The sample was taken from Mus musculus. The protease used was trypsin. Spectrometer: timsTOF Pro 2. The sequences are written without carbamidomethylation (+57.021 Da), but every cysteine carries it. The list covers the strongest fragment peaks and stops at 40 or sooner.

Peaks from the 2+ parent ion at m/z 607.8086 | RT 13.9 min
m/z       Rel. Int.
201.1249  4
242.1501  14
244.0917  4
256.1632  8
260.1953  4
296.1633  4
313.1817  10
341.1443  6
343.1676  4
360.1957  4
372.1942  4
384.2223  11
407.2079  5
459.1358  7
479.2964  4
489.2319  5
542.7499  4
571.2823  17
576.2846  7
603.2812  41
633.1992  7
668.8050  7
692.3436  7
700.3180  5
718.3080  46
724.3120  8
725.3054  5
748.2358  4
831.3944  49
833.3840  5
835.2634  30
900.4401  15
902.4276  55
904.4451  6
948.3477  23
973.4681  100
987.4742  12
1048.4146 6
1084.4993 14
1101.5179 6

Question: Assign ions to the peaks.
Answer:
y(4): 360.1957
y(5) +E: 489.2319
y(6) +N: 603.2812
y(7) +D: 718.3080
y(8) +L: 831.3944
y(9) +A: 902.4276
y(10) +A: 973.4681
y(11) +Q: 1101.5179
b(2) +LQ: 242.1501
b(3) +A: 313.1817
b(4) +A: 384.2223
y(4)-17: 343.1676
y(11)-17: 1084.4993
y(11)-17^2: 542.7499
b(3)-17: 296.1633
b(5)-18: 479.2964
NE internal: 244.0917
AAL internal: 256.1632

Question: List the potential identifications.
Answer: LQAALDNEAGGR
Conf.: 0.99

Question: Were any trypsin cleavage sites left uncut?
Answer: It has none.

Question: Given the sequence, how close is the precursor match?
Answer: Compared with the calculated m/z (607.8098), the error amounts to -2.0 ppm.